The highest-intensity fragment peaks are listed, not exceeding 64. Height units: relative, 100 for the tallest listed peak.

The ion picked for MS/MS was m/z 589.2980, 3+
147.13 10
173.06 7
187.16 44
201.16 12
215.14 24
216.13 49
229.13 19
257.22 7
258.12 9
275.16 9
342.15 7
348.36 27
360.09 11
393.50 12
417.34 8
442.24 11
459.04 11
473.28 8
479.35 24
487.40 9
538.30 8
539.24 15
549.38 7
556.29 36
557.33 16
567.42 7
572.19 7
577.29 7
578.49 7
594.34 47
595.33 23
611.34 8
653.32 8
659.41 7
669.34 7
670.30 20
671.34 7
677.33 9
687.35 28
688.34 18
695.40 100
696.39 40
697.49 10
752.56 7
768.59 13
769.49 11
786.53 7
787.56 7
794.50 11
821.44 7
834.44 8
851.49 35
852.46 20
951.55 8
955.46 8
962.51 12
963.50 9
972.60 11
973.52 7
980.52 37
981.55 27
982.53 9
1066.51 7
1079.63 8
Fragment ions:
y6+ 695.40
y5+ 594.34
a2+ 187.16
y6+ isotope 696.39
y9+ 980.52
b5+ 556.29
y8+ 851.49
b6+ 687.35
y6++ 348.36
y9+ isotope 981.55
y4+ 479.35
b2+ 215.14
y5+ isotope 595.33
y8+ isotope 852.46
b6-NH3+ 670.30
b5+ isotope 557.33
b5-NH3+ 539.24
y9-H2O+ 962.51
y7+ 794.50
b9+ 972.60
b4+ 442.24
y1+ 147.13
y2-NH3+ 258.12
y6-H2O+ 677.33
y9-H2O+ isotope 963.50
y2+ 275.16
y10+ 1079.63
b9-NH3+ 955.46
y8-H2O++ 417.34
y8-NH3+ 834.44
b5-H2O+ 538.30
y5-NH3+ 577.29
b6-H2O+ 669.34
b6-NH3+ isotope 671.34
b9+ isotope 973.52
y2-H2O+ 257.22
a6+ 659.41
b7+ 786.53
Sequence: TLINNMVEGVTN[Deamidated]GFQK
Assignment confidence: very strong, 99%
Could also be: none
Modifications: deamidation on N12
Calculated monoisotopic mass: 1764.8716 Da
Error: +0.3 ppm
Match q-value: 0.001
From protein: Large ribosomal subunit protein uL6 (rplF, B8I7Z4)
Protein positions: 71-86
Protein's organism: Ruminiclostridium cellulolyticum
Order not fixed by the main ion series: T1-L2, I3-N4, G13-F14

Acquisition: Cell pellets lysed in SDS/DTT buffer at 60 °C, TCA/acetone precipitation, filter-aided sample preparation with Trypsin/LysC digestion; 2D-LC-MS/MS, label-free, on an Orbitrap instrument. Sample details: organism: Ruminiclostridium cellulolyticum + Desulfovibrio vulgaris + Methanospirillum hungatei + Methanosaeta concilii; strain: H10 + Hildenborough + JF-1 + GP6; material: cells (quad-culture cell pellet); medium: modified VM medium with 10 g/L cellulose. The peptides come from proteins digested with trypsin. Spectra were recorded on LTQ Orbitrap Elite using HCD fragmentation. Low-resolution MS/MS; allow 0.5 m/z on fragment masses.